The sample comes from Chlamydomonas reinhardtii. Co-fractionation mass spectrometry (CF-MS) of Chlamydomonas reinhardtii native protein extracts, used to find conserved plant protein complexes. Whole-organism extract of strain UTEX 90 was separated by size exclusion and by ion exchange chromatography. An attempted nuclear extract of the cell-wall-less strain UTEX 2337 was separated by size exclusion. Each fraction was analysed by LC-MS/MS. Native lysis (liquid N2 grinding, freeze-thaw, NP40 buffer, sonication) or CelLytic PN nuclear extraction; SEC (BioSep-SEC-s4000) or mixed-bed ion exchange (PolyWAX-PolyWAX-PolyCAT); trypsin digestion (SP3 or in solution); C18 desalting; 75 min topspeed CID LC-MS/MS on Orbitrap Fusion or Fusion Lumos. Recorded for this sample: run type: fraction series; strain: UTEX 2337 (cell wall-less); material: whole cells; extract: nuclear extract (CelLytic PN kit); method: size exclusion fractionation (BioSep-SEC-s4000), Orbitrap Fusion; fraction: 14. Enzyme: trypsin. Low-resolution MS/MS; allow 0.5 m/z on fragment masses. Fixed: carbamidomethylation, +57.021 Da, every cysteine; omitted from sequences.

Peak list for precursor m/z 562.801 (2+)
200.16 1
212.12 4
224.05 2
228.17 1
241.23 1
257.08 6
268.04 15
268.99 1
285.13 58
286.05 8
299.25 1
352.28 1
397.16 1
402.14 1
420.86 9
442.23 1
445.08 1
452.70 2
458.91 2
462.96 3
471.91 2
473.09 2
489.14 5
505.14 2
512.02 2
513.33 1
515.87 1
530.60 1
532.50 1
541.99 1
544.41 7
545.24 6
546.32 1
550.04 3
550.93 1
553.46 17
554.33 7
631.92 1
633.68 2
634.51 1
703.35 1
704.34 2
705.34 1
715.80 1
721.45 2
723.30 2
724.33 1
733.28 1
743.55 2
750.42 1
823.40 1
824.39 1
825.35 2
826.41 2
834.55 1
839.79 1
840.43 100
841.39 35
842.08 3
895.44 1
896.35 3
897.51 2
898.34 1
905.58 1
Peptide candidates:
1. FHPGANVGIGR - good, 90%
Modifications: none; Calculated mass: 1123.5887 Da; Explained intensity: 67%; Bond coverage: 2 of 10; Protein: Ribosomal protein L27 (CHLRE_01g053600v5, A0A2K3E880); Protein positions: 23-33; Organism: Chlamydomonas reinhardtii; Residues the ladder does not order: F1-H2, G4-R11
Ions assigned: 257.08 -> a2; 268.04 -> b2-NH3; 285.13 -> b2; 420.86 -> y9++; 553.46 -> precursor-H2O++; 743.55 -> y8; 840.43 -> y9; 841.39 -> y9 isotope